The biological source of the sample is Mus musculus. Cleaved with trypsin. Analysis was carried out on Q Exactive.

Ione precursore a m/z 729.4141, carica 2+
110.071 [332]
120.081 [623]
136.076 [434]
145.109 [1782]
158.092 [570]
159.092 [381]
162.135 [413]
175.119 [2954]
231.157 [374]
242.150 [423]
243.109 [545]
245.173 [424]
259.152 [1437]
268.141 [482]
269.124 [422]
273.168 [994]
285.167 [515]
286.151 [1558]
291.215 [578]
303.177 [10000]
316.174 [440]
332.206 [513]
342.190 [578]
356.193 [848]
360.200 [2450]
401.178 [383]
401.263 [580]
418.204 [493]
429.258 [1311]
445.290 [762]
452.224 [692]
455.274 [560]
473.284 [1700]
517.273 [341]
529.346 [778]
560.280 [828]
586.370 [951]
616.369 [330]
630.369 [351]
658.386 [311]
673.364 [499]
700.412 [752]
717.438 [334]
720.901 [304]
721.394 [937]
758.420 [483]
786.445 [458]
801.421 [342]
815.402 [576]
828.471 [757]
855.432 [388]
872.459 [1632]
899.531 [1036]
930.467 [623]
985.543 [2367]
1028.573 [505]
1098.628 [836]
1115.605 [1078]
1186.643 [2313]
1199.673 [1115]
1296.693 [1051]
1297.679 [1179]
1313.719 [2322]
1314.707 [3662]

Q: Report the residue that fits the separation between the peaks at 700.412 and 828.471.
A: Observed difference: 128.059. Matching residue: glutamine (Q). Residue mass: 128.059.

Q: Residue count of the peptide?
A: Length: 11 residues.

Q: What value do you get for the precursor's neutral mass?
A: Subtract 1.00728 from the m/z and multiply the result by 2: 1456.814 Da.

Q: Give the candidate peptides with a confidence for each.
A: [iTRAQ4plex]-NTILNQLVDQR
Probability: 99%

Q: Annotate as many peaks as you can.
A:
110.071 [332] ?
120.081 [623] ?
136.076 [434] ?
145.109 [1782] whole tag
158.092 [570] y(1)-NH3
159.092 [381] ?
162.135 [413] ?
175.119 [2954] y(1)
231.157 [374] a(1)
242.150 [423] internal-QL
243.109 [545] internal-NQ
245.173 [424] ?
259.152 [1437] b(1)
268.141 [482] ?
269.124 [422] ?
273.168 [994] ?
285.167 [515] y(2)-H2O
286.151 [1558] y(2)-NH3
291.215 [578] ?
303.177 [10000] y(2)
316.174 [440] ?
332.206 [513] a(2)
342.190 [578] b(2)-H2O
356.193 [848] internal-LNQ
360.200 [2450] b(2)
401.178 [383] y(3)-NH3
401.263 [580] ?
418.204 [493] y(3)
429.258 [1311] ?
445.290 [762] a(3)
452.224 [692] ?
455.274 [560] b(3)-H2O
473.284 [1700] b(3)
517.273 [341] y(4)
529.346 [778] ?
560.280 [828] ?
586.370 [951] b(4)
616.369 [330] ?
630.369 [351] ?
658.386 [311] ?
673.364 [499] ?
700.412 [752] b(5)
717.438 [334] ?
720.901 [304] parent-NH3^2
721.394 [937] ?
758.420 [483] y(6)
786.445 [458] ?
801.421 [342] ?
815.402 [576] ?
828.471 [757] b(6)
855.432 [388] y(7)-NH3
872.459 [1632] y(7)
899.531 [1036] ?
930.467 [623] ?
985.543 [2367] y(8)
1028.573 [505] ?
1098.628 [836] y(9)
1115.605 [1078] ?
1186.643 [2313] ?
1199.673 [1115] y(10)
1296.693 [1051] ?
1297.679 [1179] ?
1313.719 [2322] ?
1314.707 [3662] ?